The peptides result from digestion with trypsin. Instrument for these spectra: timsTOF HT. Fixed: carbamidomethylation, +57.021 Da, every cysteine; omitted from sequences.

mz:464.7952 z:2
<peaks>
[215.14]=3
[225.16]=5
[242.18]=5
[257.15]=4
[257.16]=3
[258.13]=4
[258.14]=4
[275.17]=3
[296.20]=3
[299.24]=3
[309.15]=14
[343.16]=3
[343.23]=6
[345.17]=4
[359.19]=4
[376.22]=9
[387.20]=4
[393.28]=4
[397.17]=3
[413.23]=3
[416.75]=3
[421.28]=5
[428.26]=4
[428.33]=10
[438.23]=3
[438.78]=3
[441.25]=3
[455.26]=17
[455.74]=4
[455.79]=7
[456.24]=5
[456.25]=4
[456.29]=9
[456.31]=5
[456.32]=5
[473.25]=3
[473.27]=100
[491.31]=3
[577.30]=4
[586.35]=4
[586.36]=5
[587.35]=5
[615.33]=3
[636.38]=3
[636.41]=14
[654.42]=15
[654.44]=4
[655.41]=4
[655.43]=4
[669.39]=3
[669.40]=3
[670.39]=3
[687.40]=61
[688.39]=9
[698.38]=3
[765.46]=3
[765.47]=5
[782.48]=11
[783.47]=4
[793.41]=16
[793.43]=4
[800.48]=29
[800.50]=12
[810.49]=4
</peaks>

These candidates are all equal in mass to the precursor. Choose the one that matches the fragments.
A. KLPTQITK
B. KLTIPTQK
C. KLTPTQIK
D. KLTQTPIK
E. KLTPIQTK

Answer: B

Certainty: very strong
What each peak is: 225.16 is b2-NH3, 257.16 is y2-H2O, 258.14 is y2-NH3, 275.17 is y2, 343.23 is b3, 359.19 is y3-NH3, 376.22 is y3, 428.33 is a4, 455.26 is y4-H2O, 455.79 is precursor-H2O^2, 456.24 is y4-NH3, 456.29 is precursor-NH3^2, 456.32 is b4, 473.27 is y4, 586.36 is y5, 636.41 is b6-H2O, 654.42 is b6, 669.39 is y6-H2O, 670.39 is y6-NH3, 687.40 is y6, 765.46 is b7-NH3, 782.48 is b7, 783.47 is y7-NH3, 800.48 is y7